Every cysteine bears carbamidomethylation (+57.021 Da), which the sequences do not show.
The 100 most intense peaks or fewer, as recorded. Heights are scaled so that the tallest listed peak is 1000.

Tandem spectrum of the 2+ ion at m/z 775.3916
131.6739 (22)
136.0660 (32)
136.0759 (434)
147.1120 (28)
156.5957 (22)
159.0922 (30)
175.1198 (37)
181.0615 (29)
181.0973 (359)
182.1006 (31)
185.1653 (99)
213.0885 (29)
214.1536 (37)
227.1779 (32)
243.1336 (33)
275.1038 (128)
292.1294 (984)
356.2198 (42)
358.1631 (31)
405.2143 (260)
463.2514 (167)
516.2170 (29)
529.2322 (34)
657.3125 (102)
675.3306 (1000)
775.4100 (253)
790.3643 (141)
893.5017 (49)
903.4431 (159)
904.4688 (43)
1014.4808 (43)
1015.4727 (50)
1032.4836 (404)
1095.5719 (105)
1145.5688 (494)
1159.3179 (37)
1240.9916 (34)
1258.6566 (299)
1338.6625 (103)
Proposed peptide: YQIIELDPDTNTK
Estimated probability: 0.99
Modifications: none | Elemental formula: C68H108N16O25 | Monoisotopic mass: 1548.7672 Da | Mass error: +1.0 ppm | Explained intensity: 75% | Bonds covered: 8 of 12 | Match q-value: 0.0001 | Protein's organism: Trichoplusia ni | Neutral mass: 1548.769 Da | Residues the ladder does not order: Y1-Q2, P8-D9, T10-T12
Labelled peaks:
imm. Y	136.08
y1	147.11
int. DP	213.09
int. II	227.18
int. IE	243.13
b2-NH3	275.10
b2	292.13
int. IIE	356.22
int. ELD	358.16
b3	405.21
y4	463.25
y6	675.33
y7	790.36
y8	903.44
y9-H2O	1014.48
y9	1032.48
y10	1145.57
y11	1258.66

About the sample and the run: Species in the dataset: Spodoptera frugiperda and Trichoplusia ni. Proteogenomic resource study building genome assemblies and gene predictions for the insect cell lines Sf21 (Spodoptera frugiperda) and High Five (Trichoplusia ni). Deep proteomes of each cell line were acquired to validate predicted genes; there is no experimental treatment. Sample details: strain: High Five; material: cells; extract: tryptic peptides, high pH reversed-phase prefractionated; method: MaxQuant Andromeda peak list, HCD FTMS. The protease here was trypsin. The peak lists were processed by MaxQuant, which moves fragments of known charge to their 1+ m/z.